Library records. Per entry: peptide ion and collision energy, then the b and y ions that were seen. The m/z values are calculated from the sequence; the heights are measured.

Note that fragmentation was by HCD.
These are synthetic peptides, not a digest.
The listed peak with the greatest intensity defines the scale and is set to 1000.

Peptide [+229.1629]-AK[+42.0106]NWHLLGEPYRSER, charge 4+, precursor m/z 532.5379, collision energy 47
585.356;1000 b3
175.119;680 y1
404.209;600 y6++
471.313;590 b2
301.207;410 b1
553.783;290 y9++
610.325;240 y10++
391.194;230 y3
771.435;230 b4
454.751;190 b5++
497.241;140 y8++
304.162;80 y2
511.293;60 b6++
678.855;50 y11++
807.411;40 y6
236.160;30 b2++
274.151;30 y4++
293.182;30 b3++
386.221;30 b4++
993.475;30 y8
596.345;20 b8++
908.494;20 b5
355.683;10 y5++
452.905;10 y11+++
468.730;10 y7++

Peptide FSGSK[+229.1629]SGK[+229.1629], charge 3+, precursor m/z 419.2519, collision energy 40
520.329;1000 y3
554.840;760 y7++
511.324;740 y6++
433.297;590 y2
376.276;440 y1
439.297;320 y4++
482.813;250 y5++
235.108;170 b2

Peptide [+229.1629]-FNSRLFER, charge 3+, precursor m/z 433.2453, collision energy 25
562.309;1000 b7++
175.119;550 y1
564.314;330 y4
451.230;290 y3
367.711;270 b4++
497.787;200 b6++
491.282;160 b2
578.314;90 b3
304.162;70 y2
377.239;70 b1
424.253;60 b5++
226.119;40 y3++
282.661;40 y4++
404.227;40 y6++
461.249;40 y7++
360.711;30 y5++

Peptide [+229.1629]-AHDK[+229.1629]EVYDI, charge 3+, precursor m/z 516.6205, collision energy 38
520.300;1000 b5++
569.835;450 b6++
708.880;237 b8++
455.779;213 b4++
277.150;188 b3++
247.129;150 y2
219.637;138 b2++
132.102;125 y1
553.293;113 b3
301.207;75 b1
651.366;75 b7++
438.266;62 b2
410.192;13 y3

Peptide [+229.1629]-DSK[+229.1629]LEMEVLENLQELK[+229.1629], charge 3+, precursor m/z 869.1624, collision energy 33
646.352;1000 b7++
695.886;520 b8++
376.276;380 y1
516.310;320 b5++
489.360;280 y2
618.402;230 y3
752.428;230 b9++
816.950;210 b10++
581.831;180 b6++
746.461;180 y4
873.971;170 b11++
345.197;110 b1
859.545;80 y5
973.588;80 y6
451.789;60 b4++
1102.631;60 y7
1291.697;50 b7
395.247;40 b3++
930.513;40 b12++
1215.715;40 y8
1031.614;30 b5
1390.765;30 b8
432.229;20 b2
789.487;20 b3
902.571;20 b4
994.542;20 b13++
1162.654;20 b6
1059.064;10 b14++
1314.783;10 y9
1503.849;10 b9
1632.892;10 b10

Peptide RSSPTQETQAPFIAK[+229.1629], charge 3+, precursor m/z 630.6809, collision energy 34
447.313;1000 y2
804.518;570 y5
560.397;550 y3
376.276;520 y1
707.465;230 y4
1086.517;230 b10
402.763;220 y5++
543.762;170 b10++
657.331;170 b6
786.374;170 b7
529.273;140 b5
1015.480;140 b9
331.172;100 b3
444.215;100 b8++
393.691;80 b7++
875.555;60 y6
887.422;60 b8
508.244;40 b9++
329.169;30 b6++
438.281;30 y6++
592.289;20 b11++
1330.639;20 b12
244.140;10 b2
265.140;10 b5++